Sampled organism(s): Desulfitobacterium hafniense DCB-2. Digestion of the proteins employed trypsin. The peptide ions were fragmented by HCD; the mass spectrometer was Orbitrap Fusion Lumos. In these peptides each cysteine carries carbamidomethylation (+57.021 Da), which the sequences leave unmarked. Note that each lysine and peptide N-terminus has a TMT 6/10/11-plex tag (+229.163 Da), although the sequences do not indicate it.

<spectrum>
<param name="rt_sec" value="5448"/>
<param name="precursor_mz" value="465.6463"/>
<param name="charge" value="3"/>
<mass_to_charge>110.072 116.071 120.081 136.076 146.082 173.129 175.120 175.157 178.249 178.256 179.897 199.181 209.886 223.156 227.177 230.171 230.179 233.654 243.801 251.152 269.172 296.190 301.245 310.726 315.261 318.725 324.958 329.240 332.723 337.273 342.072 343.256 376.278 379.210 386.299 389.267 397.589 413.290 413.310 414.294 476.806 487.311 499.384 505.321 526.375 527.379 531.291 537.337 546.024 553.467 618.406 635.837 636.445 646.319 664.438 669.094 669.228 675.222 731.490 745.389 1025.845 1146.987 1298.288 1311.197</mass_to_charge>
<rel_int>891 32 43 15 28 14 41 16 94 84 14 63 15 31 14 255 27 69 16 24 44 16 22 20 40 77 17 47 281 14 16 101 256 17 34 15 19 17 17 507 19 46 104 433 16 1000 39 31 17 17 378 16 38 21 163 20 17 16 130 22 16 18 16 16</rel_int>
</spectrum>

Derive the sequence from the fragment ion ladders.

Precursor record: m/z 465.6463 | charge 3+ | neutral mass 1393.917 Da.

y series | from C-terminus | start H2O + H+ (19.018):
y1 376.278: +357.260 = K(+229.16)
y2 505.321: +129.043 = E
y3 618.406: +113.085 = L/I
y4 731.490: +113.084 = L/I
Mass difference, last y ion to MH+: 663.43 = unidentified residues

b ladder as read from the N-terminus, with a proton (1.007) as the base:
b1 343.256: +342.249 = L/I with the terminal +229.16
b2 414.294: +71.038 = A
b3 527.379: +113.085 = L/I
b4 664.438: +137.059 = H

IALHLIEK matches; calculated mass 1393.906 Da. These steps cannot tell L from I.

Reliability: secure
Peaks accounted for: {"110.07": "imm. H", "199.18": "LI-CO internal", "223.16": "LH-CO internal", "227.18": "LI internal", "230.17": "tag ion", "251.15": "LH internal", "315.26": "a1+", "332.72": "b4++", "343.26": "b1+", "376.28": "y1+", "386.30": "a2+", "389.27": "b5++", "414.29": "b2+", "487.31": "y2-H2O+", "499.38": "a3+", "505.32": "y2+", "527.38": "b3+", "618.41": "y3+", "636.45": "a4+", "664.44": "b4+", "731.49": "y4+"}